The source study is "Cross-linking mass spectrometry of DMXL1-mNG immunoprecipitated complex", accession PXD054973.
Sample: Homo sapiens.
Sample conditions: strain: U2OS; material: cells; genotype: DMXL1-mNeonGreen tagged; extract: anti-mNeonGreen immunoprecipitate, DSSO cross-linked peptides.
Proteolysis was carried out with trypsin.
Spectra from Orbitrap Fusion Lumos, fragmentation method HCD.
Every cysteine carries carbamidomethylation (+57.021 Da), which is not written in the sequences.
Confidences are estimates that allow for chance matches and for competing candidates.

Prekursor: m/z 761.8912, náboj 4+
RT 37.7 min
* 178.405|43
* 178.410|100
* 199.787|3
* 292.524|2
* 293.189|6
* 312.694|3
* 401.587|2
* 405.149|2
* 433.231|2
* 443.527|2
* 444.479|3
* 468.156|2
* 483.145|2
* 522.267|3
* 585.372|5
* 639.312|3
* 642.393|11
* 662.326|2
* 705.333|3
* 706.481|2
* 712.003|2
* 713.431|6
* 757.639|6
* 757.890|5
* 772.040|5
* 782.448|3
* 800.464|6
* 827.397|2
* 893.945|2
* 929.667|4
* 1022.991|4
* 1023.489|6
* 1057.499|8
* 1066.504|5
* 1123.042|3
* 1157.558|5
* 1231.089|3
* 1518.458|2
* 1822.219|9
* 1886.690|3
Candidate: LEIHGGPPQNYIASHTAEESLSAGP[+15.9949]AILR - unlikely, 35%
Assignments: 293.189 -> y5²⁺, 522.267 -> b10²⁺, 585.372 -> y5, 639.312 -> b18³⁺, 642.393 -> y6, 713.431 -> y7, 757.639 -> prec-NH3⁴⁺, 757.890 -> prec-NH3⁴⁺ 13C, 782.448 -> y8-H2O, 800.464 -> y8, 893.945 -> b17²⁺, 1022.991 -> b19²⁺, 1023.489 -> b19²⁺ 13C, 1057.499 -> b20-H2O²⁺, 1066.504 -> b20²⁺, 1123.042 -> b21²⁺, 1157.558 -> b22-H2O²⁺